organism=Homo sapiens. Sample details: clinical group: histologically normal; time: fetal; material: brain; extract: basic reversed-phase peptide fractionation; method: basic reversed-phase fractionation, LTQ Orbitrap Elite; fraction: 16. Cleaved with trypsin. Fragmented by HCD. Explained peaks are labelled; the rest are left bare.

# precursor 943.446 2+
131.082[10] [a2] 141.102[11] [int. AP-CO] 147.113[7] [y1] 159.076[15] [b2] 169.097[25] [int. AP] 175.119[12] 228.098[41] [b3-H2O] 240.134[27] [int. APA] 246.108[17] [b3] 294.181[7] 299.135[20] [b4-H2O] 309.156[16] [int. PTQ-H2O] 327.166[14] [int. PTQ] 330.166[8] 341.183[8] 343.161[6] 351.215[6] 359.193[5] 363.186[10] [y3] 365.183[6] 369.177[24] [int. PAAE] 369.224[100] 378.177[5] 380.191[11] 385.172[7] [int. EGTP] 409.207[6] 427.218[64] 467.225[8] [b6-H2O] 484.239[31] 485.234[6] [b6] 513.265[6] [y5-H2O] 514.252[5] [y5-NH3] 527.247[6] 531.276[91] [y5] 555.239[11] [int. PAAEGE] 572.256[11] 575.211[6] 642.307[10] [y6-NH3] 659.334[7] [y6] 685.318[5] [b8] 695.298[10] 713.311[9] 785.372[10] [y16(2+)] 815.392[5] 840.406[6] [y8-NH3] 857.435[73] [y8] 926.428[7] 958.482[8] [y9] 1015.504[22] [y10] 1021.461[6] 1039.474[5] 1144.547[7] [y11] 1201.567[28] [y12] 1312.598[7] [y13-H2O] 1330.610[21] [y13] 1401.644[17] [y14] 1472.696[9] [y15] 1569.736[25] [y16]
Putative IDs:
- SASAPAAEGEGTPTQPASEK - 0.99
PTMs: none | Intensity explained: 65% | Source protein: Protein DEK (DEK, P35659) | Position in protein: 2-21